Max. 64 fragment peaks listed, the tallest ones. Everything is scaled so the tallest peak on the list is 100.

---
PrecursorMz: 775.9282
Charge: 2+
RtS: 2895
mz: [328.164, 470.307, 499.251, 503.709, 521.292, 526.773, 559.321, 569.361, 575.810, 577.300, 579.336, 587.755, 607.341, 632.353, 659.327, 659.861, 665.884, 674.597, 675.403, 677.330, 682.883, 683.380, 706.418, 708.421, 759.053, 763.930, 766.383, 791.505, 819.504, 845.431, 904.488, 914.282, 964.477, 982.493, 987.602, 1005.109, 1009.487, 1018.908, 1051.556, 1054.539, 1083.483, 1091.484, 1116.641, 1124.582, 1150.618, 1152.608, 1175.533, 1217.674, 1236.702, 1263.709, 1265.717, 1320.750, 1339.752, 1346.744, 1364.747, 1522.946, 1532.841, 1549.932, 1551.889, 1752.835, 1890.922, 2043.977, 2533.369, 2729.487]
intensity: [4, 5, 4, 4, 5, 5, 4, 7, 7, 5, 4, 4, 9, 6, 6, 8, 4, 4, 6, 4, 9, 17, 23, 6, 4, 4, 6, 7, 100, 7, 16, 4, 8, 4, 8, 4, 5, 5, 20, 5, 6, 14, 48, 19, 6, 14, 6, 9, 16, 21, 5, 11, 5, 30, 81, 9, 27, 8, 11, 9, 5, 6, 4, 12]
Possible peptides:
  LVTLAAHLPAEFTPA: 99%
Modified residues: none
Precursor error: -5.5 ppm
Bonds covered: 8 of 14
Protein's organism: Homo sapiens
Stretches of unproven order: L1-L4, P9-A10, P14-A15
What each peak is: b6 (569.361), b12(2+) (632.353), b13(2+) (682.883), b7 (706.418), a8 (791.505), b8 (819.504), y8 (845.431), y9-18 (964.477), y9 (982.493), b10 (987.602), b11 (1116.641), y11 (1124.582), b12 (1263.709), b13-18 (1346.744), b13 (1364.747)

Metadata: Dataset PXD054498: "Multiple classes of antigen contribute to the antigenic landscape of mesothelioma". The analysed material came from Homo sapiens. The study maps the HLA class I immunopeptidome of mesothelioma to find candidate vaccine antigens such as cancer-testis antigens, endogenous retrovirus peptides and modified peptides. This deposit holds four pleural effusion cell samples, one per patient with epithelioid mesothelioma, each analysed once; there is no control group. Conditions of this sample: material: pleural effusion cells; clinical group: epithelioid malignant pleural mesothelioma; extract: HLA class I peptides (W6/32 immunoprecipitation). The samples were not digested with a protease. Instrument for these spectra: Bruker Daltonics timsTOF series.